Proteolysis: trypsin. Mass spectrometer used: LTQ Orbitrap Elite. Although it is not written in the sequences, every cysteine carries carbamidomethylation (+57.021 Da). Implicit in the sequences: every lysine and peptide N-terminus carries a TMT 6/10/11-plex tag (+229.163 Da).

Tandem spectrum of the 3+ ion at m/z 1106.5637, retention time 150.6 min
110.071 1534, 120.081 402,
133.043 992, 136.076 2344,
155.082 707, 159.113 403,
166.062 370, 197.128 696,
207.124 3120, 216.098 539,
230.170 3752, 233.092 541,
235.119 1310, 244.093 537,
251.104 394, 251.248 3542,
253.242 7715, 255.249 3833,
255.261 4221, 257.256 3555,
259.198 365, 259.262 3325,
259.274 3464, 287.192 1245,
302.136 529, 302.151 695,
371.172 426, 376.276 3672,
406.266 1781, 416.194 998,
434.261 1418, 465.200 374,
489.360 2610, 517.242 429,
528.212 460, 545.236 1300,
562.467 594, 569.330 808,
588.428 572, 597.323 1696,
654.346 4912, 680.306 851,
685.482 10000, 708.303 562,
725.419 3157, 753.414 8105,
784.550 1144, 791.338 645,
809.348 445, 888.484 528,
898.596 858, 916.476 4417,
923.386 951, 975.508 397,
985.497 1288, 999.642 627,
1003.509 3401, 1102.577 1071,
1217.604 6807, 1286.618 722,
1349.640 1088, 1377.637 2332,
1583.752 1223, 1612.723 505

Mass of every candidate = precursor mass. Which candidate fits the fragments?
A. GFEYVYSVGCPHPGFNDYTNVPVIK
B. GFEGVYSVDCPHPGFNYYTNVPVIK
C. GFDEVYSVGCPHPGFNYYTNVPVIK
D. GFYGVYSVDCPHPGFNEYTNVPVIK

GFYGVYSVDCPHPGFNEYTNVPVIK, choice D. Matches among the b and y ions: 9 for A, 9 for B, 9 for C and 17 for D.

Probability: 99%
Assigned peaks: 685.482 [y4], 753.414 [b5], 1217.604 [b9], 654.346 [b4], 916.476 [b6], 230.170 [cleaved tag], 376.276 [y1], 1003.509 [b7], 725.419 [a5], 207.124 [int. PH-CO], 489.360 [y2], 136.076 [imm(Y)], 1377.637 [b10], 406.266 [a2], 597.323 [b3], 110.071 [imm(H)], 434.261 [b2], 235.119 [int. PH], 545.236 [int. PGFNE], 985.497 [b7-H2O], 287.192 [b1], 784.550 [y5], 1349.640 [a10], 1102.577 [b8], 416.194 [int. PGFN], 133.043 [imm(C(cam))], 898.596 [y6], 569.330 [a3], 155.082 [int. PG], 197.128 [int. VP], 302.151 [int. PGF], 999.642 [y7], 588.428 [y3], 708.303 [int. PGFNEY], 233.092 [int. YS-H2O], 216.098 [int. TN], 244.093 [int. NE], 302.136 [int. SVD], 888.484 [a6], 120.081 [imm(F)], 975.508 [a7], 251.104 [int. YS], 465.200 [int. YSVD], 259.198 [a1]